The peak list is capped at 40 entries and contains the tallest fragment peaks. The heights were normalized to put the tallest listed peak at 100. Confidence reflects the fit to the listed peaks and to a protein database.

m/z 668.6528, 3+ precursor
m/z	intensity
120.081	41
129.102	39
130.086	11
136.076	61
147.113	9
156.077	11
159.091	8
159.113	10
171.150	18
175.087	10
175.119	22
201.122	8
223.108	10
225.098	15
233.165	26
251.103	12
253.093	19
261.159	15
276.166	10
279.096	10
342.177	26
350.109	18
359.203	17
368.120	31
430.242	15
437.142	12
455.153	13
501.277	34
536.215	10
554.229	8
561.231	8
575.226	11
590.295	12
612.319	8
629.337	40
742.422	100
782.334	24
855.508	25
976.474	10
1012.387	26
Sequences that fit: {"DDHSVDIDDHILQAAPSR": "confident, 99%"}
Calculated mass: 2002.9344 Da
Explained intensity: 58%
Backbone bonds with an ion: 12 of 17
Precursor neutral mass: 2002.937 Da
Residues the ladder does not order: D1-H3, D6-I7, P16-S17
Marked peaks:
* 742.422 = y_7
* 629.337 = y_6
* 501.277 = y_5
* 368.120 = b_3
* 1012.387 = b_9
* 342.177 = y_3-NH3
* 855.508 = y_8
* 782.334 = b_7
* 175.119 = y_1
* 253.093 = internal DH
* 350.109 = b_3-H2O
* 359.203 = y_3
* 430.242 = y_4
* 225.098 = internal HS
* 455.153 = b_4
* 437.142 = b_4-H2O
* 575.226 = b_10++
* 536.215 = b_5-H2O
* 612.319 = y_6-NH3
* 554.229 = b_5

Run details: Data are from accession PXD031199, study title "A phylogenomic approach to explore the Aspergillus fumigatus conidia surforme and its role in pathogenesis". The digest was prepared with trypsin. The mass spectrometer was Q Exactive HF.